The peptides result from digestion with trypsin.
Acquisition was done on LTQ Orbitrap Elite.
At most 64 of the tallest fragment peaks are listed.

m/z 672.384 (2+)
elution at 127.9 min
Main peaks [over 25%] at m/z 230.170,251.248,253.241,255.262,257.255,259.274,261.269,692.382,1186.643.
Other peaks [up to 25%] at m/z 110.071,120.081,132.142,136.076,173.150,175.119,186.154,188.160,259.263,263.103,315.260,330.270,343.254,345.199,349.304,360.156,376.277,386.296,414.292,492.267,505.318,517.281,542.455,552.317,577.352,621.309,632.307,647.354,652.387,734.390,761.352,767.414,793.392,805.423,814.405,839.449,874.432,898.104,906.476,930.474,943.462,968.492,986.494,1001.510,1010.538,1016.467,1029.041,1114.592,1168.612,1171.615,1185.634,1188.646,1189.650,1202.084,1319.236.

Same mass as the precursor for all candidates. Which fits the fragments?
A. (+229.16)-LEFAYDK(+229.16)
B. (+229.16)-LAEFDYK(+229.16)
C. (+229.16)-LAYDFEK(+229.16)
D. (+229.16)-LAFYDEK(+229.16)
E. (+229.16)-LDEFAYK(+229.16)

Option: C; peptide: (+229.16)-LAYDFEK(+229.16). Matches among the b and y ions: 4 for A, 7 for B, 12 for C, 8 for D and 6 for E.

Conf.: firm, 99%
Assignments: {"376.277": "y1", "505.318": "y2", "652.387": "y3", "767.414": "y4", "930.474": "y5", "1001.510": "y6", "343.254": "b1", "414.292": "b2", "577.352": "b3", "692.382": "b4", "839.449": "b5", "968.492": "b6", "315.260": "a1", "386.296": "a2", "120.081": "imm(F)", "136.076": "imm(Y)", "230.170": "intact tag"}